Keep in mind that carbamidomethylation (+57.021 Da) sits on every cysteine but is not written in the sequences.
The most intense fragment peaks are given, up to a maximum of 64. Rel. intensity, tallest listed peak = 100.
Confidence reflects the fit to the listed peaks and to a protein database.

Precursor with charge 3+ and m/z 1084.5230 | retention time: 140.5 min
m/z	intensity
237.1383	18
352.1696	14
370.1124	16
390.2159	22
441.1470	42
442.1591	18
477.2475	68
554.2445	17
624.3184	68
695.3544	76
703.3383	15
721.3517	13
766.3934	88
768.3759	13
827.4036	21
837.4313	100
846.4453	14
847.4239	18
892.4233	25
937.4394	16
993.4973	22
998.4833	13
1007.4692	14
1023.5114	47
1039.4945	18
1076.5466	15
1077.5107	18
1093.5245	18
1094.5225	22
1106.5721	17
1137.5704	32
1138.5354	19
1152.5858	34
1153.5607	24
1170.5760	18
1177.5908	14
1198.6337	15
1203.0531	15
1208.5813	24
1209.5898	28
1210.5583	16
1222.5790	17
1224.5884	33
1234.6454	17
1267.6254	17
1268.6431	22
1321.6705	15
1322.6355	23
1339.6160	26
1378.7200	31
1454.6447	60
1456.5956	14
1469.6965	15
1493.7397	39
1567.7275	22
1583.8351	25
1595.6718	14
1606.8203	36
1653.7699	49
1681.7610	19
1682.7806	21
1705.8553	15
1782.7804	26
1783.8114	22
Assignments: 390.2159 is y3, 477.2475 is y4, 624.3184 is y5, 695.3544 is y6, 766.3934 is y7, 837.4313 is y8, 1023.5114 is y9, 1224.5884 is y11, 1339.6160 is y12, 1454.6447 is y13, 1567.7275 is y14, 1681.7610 is y15, 721.3517 is b7, 1039.4945 is b10, 1152.5858 is b11, 1222.5790 is b12-NH3, 352.1696 is internal-GFF
Candidates:
1. LTQSSGFFGNLSMVTNLDDSNWAAAFSSQR, 99%
Molecular formula: C141H211N39O48S | Explained intensity: 43% | Bonds covered: 15 of 29 | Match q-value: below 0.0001 | Protein's organism: Homo sapiens | Order not fixed by the main ion series: L1-F7, F8-N10, S12-T15, S20-N21, S28-R30

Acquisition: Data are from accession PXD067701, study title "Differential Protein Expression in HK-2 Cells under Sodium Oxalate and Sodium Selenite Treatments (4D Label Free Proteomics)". Sampled organism(s): Homo sapiens. Sample details: strain: HK-2; material: cells; treatment: sodium oxalate. The protease here was trypsin. Instrument = Q Exactive; fragmentation = HCD.